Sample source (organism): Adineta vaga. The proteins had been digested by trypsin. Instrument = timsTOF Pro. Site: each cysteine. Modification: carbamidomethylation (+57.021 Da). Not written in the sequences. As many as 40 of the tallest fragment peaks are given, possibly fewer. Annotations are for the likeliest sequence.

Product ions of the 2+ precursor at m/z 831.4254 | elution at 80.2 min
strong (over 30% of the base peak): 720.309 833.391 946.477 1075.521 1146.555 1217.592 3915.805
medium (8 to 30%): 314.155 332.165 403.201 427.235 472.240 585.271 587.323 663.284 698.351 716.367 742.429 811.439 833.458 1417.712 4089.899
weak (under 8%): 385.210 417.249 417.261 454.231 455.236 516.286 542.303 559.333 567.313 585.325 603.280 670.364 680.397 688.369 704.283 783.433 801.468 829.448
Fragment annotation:
  833.391 y7
  1075.521 y9
  1217.592 y11
  1146.555 y10
  946.477 y8
  716.367 b7
  427.235 b4-H2O
  332.165 b3
  314.155 b3-H2O
  698.351 b7-H2O
  587.323 b6
  811.439 b8-H2O
  1417.712 y13
  829.448 b8
  516.286 b5
  688.369 a7
  385.210 IAAE internal
Match: MISIAAELVGCNLDR
Match confidence: 0.75
Competing matches: none found